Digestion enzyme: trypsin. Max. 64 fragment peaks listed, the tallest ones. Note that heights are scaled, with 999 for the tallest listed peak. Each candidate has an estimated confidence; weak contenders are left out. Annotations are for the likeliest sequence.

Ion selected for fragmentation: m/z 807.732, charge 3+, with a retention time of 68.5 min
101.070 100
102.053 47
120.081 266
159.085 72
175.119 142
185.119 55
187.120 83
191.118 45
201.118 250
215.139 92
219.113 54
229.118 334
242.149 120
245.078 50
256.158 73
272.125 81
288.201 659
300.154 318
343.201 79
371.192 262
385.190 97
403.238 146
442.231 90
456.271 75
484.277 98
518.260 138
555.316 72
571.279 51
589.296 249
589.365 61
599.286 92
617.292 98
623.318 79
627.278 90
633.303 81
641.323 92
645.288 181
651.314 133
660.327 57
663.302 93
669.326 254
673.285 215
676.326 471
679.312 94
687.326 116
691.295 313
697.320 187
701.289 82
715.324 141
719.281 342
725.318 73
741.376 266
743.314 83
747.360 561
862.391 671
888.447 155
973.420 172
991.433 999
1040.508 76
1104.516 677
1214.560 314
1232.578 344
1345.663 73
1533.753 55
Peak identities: 175.119 y1 | 288.201 y2 | 518.260 y4 | 589.296 y5 | 676.326 y6 | 747.360 y7 | 862.391 y8 | 991.433 y9 | 1104.516 y10 | 1232.578 y11 | 1345.663 y12 | 1533.753 y14 | 229.118 b2 | 300.154 b3 | 371.192 b4 | 484.277 b5 | 555.316 b6 | 741.376 b8 | 888.447 b9 | 571.279 y5-H2O | 973.420 y9-H2O | 1214.560 y11-H2O | 191.118 int. AF-CO | 215.139 int. TL | 219.113 int. AF | 242.149 int. LQ | 245.078 int. ED | 272.125 int. EAA | 101.070 immonium Q | 120.081 immonium F
Call: VEAALADAFSTLQIEDASADDLR (confidence 0.99)
Mods: none
Theoretical neutral mass: 2420.1707 Da
Explained intensity: 66%
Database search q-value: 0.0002
Measured neutral mass: 2420.174 Da
Order not fixed by the main ion series: V1-E2, D7-A8, S10-T11